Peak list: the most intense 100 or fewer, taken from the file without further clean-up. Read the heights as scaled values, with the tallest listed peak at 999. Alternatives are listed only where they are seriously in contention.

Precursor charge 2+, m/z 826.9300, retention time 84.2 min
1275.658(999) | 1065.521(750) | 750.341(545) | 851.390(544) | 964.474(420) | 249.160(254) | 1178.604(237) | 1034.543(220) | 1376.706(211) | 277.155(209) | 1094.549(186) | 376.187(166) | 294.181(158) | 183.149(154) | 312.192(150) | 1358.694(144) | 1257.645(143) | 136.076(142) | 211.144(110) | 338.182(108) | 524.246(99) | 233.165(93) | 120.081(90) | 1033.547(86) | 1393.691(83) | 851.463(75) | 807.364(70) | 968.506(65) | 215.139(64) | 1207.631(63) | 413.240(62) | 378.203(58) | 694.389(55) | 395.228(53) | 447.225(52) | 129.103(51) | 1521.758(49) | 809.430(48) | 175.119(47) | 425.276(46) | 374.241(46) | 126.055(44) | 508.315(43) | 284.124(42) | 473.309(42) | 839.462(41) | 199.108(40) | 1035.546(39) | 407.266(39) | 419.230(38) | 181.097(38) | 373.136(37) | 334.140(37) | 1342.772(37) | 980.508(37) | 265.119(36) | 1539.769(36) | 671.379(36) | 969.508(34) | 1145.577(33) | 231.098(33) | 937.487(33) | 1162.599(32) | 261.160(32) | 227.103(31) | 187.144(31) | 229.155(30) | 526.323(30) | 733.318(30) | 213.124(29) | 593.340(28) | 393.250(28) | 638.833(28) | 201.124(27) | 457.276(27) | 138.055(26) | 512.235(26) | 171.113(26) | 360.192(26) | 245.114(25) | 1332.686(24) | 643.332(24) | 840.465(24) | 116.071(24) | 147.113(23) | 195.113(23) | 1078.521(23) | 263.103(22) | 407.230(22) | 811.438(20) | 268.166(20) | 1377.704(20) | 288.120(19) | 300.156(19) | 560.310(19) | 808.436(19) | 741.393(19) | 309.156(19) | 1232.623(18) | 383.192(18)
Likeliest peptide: IYTPLTITPEGEYR
Confidence: almost certain, 99%
Modifications: none | Monoisotopic mass: 1651.8457 Da | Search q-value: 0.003 | Neutral mass: 1651.845 Da | Order not shown by the fragments: P9-E10, G11-E12
Labelled peaks: y1+ = 175.119, y2+ = 338.182, y4+ = 524.246, y6+ = 750.341, y7+ = 851.390, y8+ = 964.474, y9+ = 1065.521, y10+ = 1178.604, y11+ = 1275.658, y12+ = 1376.706, y13+ = 1539.769, b2+ = 277.155, b3+ = 378.203, y6-NH3+ = 733.318, y11-H2O+ = 1257.645, y12-H2O+ = 1358.694, y13-H2O+ = 1521.758, b3-H2O+ = 360.192, b6-H2O+ = 671.379, a2+ = 249.160, internal TP-CO = 171.113, internal TP-H2O = 181.097, internal PL-CO = 183.149, internal LT-CO = 187.144, internal TP = 199.108, internal PL = 211.144, internal LT = 215.139, internal PE = 227.103, internal YT = 265.119, internal PEG = 284.124, internal TPL-H2O = 294.181, internal TPL = 312.192, internal TPLT = 413.240, internal PLTI = 425.276, internal PLTIT = 526.323, imm Y = 136.076, y12+ M+1 = 1377.704

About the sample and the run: Digestion protease: trypsin. Source instrument: Q Exactive.